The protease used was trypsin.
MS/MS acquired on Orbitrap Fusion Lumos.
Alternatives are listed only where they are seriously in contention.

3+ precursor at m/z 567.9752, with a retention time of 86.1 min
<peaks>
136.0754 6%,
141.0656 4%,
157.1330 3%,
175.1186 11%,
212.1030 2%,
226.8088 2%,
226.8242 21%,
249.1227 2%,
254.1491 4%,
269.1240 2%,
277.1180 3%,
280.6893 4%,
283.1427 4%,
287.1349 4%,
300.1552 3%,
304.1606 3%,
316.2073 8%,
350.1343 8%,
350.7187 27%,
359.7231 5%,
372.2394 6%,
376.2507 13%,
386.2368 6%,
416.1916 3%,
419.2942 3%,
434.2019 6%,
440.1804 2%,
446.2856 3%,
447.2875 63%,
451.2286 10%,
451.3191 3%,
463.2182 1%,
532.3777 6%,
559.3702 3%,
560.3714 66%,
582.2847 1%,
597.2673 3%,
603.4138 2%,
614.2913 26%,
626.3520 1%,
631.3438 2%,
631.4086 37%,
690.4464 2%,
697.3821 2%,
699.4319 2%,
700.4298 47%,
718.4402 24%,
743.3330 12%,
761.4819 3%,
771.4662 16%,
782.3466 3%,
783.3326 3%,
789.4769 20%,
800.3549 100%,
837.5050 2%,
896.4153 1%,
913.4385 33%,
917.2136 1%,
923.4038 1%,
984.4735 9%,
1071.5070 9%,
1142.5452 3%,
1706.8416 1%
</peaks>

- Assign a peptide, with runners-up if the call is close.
    [TMTpro]-AALASALGEYFER | secure

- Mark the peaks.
  imm(Y) (136.0754), y1 (175.1186), internal FE-28 (249.1227), internal FE (277.1180), y2-17 (287.1349), internal LGE (300.1552), y2 (304.1606), internal GEY (350.1343), b1 (376.2507), a2 (419.2942), y3-17 (434.2019), internal EYF (440.1804), b2 (447.2875), y3 (451.2286), internal LGEY (463.2182), a3 (532.3777), b3 (560.3714), y4-17 (597.2673), a4 (603.4138), y4 (614.2913), b4 (631.4086), a5 (690.4464), b5-18 (700.4298), b5 (718.4402), y5 (743.3330), a6 (761.4819), b6-18 (771.4662), y6-18 (782.3466), y6-17 (783.3326), b6 (789.4769), y6 (800.3549), y7-17 (896.4153), y7 (913.4385), y8 (984.4735), y9 (1071.5070), y10 (1142.5452)

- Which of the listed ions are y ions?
  y1, y2, y3, y4, y5, y6, y7, y8, y9 and y10.

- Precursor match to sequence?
  theoretical_mz=567.9759; error=-1.2 ppm.

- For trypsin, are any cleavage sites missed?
  No.